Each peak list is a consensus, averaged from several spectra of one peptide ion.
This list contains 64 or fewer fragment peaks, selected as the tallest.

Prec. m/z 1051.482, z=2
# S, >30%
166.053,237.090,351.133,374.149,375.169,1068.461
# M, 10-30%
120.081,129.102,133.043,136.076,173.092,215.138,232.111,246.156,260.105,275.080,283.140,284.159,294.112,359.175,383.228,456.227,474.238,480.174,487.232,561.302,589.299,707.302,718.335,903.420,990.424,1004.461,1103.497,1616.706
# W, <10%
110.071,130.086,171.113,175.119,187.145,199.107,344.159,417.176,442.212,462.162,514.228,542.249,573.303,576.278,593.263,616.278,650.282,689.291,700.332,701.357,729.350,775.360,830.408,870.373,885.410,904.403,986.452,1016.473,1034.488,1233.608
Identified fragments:
| m/z | ion |
|---|---|
| 166.053 | y1 |
| 237.090 | y2 |
| 294.112 | y3 |
| 351.133 | y4 |
| 480.174 | y5 |
| 593.263 | y6 |
| 650.282 | y7 |
| 707.302 | y8 |
| 870.373 | y9 |
| 1068.461 | y11 |
| 215.138 | b2 |
| 375.169 | b3 |
| 474.238 | b4 |
| 573.303 | b5 |
| 701.357 | b6 |
| 830.408 | b7 |
| 1034.488 | b9 |
| 173.092 | y2-CH4SO |
| 462.162 | y5-H2O |
| 689.291 | y8-H2O |
| 1004.461 | y11-CH4SO |
| 456.227 | b4-H2O |
| 1016.473 | b9-H2O |
| 187.145 | a2 |
| 171.113 | GL internal |
| 199.107 | PT internal |
| 232.111 | C[Carbamidomethyl]V-CO internal |
| 260.105 | C[Carbamidomethyl]V internal |
| 359.175 | C[Carbamidomethyl]VV internal |
| 487.232 | C[Carbamidomethyl]VVQ internal |
| 589.299 | PTYGGL internal |
| 120.081 | imm. F |
| 133.043 | imm. C(cam) |
| 136.076 | imm. Y |
ID: TLC[Carbamidomethyl]VVQEGFPTYGGLEGGAM[Oxidation] (prob. 99%)
Modifications: carbamidomethylation on C3 and oxidation on M20; Bonds covered: 16 of 19; Stretches of unproven order: T1-L2, G8-F9, P10-T11

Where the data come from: In terms of species, the sample is from Escherichia coli. Ion dissociation was performed by HCD.